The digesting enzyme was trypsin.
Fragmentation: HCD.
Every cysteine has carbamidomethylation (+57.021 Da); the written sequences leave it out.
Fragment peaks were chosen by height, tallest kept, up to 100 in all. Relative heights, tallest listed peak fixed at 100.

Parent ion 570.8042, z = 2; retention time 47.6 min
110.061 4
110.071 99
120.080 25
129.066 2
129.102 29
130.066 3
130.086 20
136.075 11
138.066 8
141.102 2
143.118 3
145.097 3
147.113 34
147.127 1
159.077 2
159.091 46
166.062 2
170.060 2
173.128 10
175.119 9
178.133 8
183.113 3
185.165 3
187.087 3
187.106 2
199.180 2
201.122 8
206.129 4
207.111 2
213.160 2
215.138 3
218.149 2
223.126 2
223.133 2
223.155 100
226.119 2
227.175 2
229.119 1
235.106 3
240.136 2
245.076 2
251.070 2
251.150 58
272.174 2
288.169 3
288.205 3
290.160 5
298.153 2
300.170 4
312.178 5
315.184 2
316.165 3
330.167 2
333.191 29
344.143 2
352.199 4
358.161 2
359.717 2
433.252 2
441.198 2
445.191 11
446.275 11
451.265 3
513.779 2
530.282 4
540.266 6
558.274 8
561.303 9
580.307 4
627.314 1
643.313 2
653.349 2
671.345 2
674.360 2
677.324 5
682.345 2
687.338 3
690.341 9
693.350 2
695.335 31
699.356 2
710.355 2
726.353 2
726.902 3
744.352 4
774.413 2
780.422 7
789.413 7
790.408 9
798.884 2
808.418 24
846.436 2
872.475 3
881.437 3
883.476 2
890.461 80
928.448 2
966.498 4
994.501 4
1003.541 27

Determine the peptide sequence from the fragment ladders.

The 2+ precursor at m/z 570.8042 corresponds to a neutral mass of 1139.594 Da.

For the y series, read from the C-terminus and start from water plus a proton (19.018):
y1 147.113: +128.095 = K
y2 333.191: +186.078 = W
y3 446.275: +113.084 = L/I
y4 561.303: +115.028 = D
y5 690.341: +129.038 = E
y6 789.413: +99.072 = V
y7 890.461: +101.048 = T
y8 1003.541: +113.080 = L/I
MH+ minus the last y ion: 137.06 = H

Start at 1.007 (a proton) and follow the b series from the N-terminus:
b2 251.150: +250.143 = maybe H + L/I; order not shown
b3 352.199: +101.049 = T
b4 451.265: +99.066 = V
b5 580.307: +129.042 = E
b6 695.335: +115.028 = D
b7 808.418: +113.083 = L/I
b8 994.501: +186.083 = W
What is left from the last b ion to MH+ less water: 128.09 = K

Peptide match HITVEDLWK; calc. mass 1139.598 Da. The steps do not tell L from I, so the letters chosen there are not shown by the ladders.

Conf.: secure, 99%
What each peak is:
a2 223.155
immonium H 110.071
y7 890.461
b2 251.150
immonium W 159.091
y1 147.113
b6 695.335
y1-H2O 129.102
y2 333.191
y8 1003.541
b7 808.418
y1-NH3 130.086
int. TVED 445.191
y3 446.275
int. TV-CO 173.128
y5 690.341
y4 561.303
b7-H2O 790.408
int. TV 201.122
y6 789.413
a7 780.422
b6-H2O 677.324
b8 994.501
b5 580.307
b3 352.199
a8 966.498
int. LW 300.170
int. IT 215.138
y2-NH3 316.165
int. TV-H2O 183.113
b4 451.265
int. TVE 330.167
int. EDL 358.161
b4-H2O 433.252
int. ED 245.076
int. VED 344.143
int. LW-CO 272.174
int. VE 229.119